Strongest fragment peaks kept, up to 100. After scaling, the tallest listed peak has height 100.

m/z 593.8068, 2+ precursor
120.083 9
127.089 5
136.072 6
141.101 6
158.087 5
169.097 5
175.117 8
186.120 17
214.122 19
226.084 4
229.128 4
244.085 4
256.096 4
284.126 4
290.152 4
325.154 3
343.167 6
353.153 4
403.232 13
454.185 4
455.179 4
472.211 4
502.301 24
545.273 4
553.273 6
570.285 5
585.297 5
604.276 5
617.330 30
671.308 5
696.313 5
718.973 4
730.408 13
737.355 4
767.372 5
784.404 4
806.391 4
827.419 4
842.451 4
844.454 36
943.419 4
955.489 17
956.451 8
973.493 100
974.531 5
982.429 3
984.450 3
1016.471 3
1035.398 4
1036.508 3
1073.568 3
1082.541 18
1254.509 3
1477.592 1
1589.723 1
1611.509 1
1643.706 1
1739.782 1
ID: NVENLDVIDR (very strong)
Elemental formula: C49H83N15O19
Precursor error: +0.1 ppm
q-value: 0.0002
Observed mass: 1185.599 Da
Peak annotations: 175.117 y1; 186.120 a2; 214.122 b2; 325.154 b3-H2O; 343.167 b3; 403.232 y3; 502.301 y4; 570.285 b5; 585.297 p-NH3(2+); 617.330 y5; 730.408 y6; 767.372 b7-NH3; 827.419 y7-NH3; 844.454 y7; 955.489 y8-H2O; 956.451 y8-NH3; 973.493 y8

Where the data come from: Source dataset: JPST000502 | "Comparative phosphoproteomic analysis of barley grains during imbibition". Sample details: organism: Hordeum vulgare; strain: Golden Promise; material: embryo; extract: phosphopeptide enrichment (HAMMOC, titania). Enzyme: trypsin. Acquisition was done on TripleTOF 5600.